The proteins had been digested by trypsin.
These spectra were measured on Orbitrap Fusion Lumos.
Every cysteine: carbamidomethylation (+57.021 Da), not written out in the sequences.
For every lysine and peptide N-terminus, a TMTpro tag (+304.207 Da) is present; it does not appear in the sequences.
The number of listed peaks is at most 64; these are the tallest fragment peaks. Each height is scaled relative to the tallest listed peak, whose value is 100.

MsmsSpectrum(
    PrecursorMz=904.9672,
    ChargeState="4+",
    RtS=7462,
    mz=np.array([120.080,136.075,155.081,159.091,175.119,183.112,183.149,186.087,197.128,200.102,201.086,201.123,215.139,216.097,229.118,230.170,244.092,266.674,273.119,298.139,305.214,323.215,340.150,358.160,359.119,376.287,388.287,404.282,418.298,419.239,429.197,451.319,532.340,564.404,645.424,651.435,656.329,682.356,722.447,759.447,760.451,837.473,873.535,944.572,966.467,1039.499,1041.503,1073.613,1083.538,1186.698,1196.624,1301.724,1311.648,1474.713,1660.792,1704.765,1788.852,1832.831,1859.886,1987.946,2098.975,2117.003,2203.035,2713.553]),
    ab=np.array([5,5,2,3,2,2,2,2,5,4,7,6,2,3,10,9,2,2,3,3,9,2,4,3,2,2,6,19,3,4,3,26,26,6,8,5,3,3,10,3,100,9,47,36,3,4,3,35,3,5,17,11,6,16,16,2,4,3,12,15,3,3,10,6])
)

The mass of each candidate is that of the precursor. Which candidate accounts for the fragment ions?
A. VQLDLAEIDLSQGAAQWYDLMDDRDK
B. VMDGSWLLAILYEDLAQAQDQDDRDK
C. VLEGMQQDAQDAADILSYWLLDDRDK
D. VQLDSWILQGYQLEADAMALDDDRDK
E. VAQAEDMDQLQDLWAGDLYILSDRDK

Answer: A

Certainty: 99%
Fragment annotation: 451.319 -> y(1)+ | 722.447 -> y(3)+ | 837.473 -> y(4)+ | 419.239 -> y(4)++ | 1083.538 -> y(6)+ | 1196.624 -> y(7)+ | 1311.648 -> y(8)+ | 656.329 -> y(8)++ | 1474.713 -> y(9)+ | 1660.792 -> y(10)+ | 1788.852 -> y(11)+ | 1859.886 -> y(12)+ | 1987.946 -> y(14)+ | 2203.035 -> y(16)+ | 404.282 -> b(1)+ | 532.340 -> b(2)+ | 645.424 -> b(3)+ | 760.451 -> b(4)+ | 873.535 -> b(5)+ | 944.572 -> b(6)+ | 1073.613 -> b(7)+ | 1186.698 -> b(8)+ | 1301.724 -> b(9)+ | 2098.975 -> y(15)-NH3+ | 376.287 -> a(1)+ | 183.112 -> internal-LS-H2O | 186.087 -> internal-QG | 200.102 -> internal-AQ | 201.086 -> internal-AE | 201.123 -> internal-LS | 216.097 -> internal-SQ | 229.118 -> internal-LD | 273.119 -> internal-SQG | 340.150 -> internal-EID-H2O | 358.160 -> internal-EID | 429.197 -> internal-DLAE | 136.075 -> Y immonium | 159.091 -> W immonium | 305.214 -> whole tag